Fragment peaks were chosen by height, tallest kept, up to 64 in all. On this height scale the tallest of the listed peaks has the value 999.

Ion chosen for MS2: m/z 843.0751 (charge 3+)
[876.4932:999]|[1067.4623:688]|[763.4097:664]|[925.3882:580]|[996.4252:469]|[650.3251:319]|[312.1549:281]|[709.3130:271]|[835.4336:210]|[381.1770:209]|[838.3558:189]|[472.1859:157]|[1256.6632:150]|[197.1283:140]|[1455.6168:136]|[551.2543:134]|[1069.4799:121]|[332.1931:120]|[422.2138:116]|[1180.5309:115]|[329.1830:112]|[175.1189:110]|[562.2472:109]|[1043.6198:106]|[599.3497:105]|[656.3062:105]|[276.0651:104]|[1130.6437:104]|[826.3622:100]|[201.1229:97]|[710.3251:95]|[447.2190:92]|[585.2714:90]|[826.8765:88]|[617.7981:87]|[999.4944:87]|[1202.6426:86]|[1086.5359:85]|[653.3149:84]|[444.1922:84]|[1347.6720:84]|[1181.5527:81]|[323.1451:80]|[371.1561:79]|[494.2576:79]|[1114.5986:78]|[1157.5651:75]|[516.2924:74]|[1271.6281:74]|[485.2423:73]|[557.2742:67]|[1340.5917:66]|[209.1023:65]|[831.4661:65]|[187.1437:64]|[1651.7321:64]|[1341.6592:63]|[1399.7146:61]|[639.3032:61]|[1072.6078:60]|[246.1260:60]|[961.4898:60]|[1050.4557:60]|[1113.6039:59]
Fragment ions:
b8 876.49
y10 1067.46
b7 763.41
y8 925.39
y9 996.43
b6 650.33
internal PVD 312.15
y6 709.31
y7 838.36
internal PVDC[+57.0215] 472.19
internal PV 197.13
y13 1455.62
b5 551.25
y3 332.19
b4 422.21
y5 562.25
internal PVDC[+57.0215]IA 656.31
internal DC[+57.0215] 276.07
y15^2+ 826.36
y2-17 201.12
y4 447.22
internal PVDC[+57.0215]I 585.27
b12 1347.67
b3 323.15
y12 1340.59
b2 209.10
y15 1651.73
b10 1072.61
Best hit: AHNVEVILPVDC[+57.0215]IAASEFDDNAK (prob. 0.99)
Mods: carbamidomethylation on C12; Formula: C109H171N29O38S; Calculated monoisotopic mass: 2526.2061 Da; Bonds covered: 18 of 22; From protein: Phosphoglycerate kinase (GL50803_0090872, A8BGV6); Location: 266-288; Organism: Giardia intestinalis; Observed mass: 2526.203 Da

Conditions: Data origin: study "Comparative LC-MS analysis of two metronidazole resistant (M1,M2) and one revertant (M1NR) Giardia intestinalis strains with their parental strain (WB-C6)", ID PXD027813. This one is from Giardia lamblia ATCC 50803. Sample conditions: material: trophozoite cells; medium: TYI-S-33; strain: WB-C6; genotype: parental, metronidazole sensitive. Protease: trypsin. Precursors were fragmented using HCD; instrument: Q Exactive Plus.